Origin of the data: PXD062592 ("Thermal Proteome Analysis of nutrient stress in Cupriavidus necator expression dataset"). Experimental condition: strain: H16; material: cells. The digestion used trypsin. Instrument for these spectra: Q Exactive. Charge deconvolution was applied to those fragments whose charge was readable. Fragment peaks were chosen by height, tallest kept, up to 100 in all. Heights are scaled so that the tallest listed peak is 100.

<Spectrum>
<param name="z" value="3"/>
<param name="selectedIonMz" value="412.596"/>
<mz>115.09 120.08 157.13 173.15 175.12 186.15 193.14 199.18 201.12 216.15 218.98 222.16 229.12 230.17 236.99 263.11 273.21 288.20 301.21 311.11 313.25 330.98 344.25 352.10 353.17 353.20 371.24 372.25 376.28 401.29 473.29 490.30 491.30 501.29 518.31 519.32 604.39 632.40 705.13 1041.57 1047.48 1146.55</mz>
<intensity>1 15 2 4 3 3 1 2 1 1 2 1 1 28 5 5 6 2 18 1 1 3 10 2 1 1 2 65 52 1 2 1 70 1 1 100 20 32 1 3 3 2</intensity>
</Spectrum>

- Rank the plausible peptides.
  [TMT6plex]-AAFLIDK[TMT6plex], high, 99%

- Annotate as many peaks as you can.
  imm(F) (120.08) | internal ID-CO (201.12) | internal ID (229.12) | whole tag (230.17) | a1 (273.21) | b1 (301.21) | a2 (344.25) | b2 (372.25) | y1 (376.28) | y2-H2O (473.29) | y2 (491.30) | b3 (519.32) | y3 (604.39) | b4 (632.40)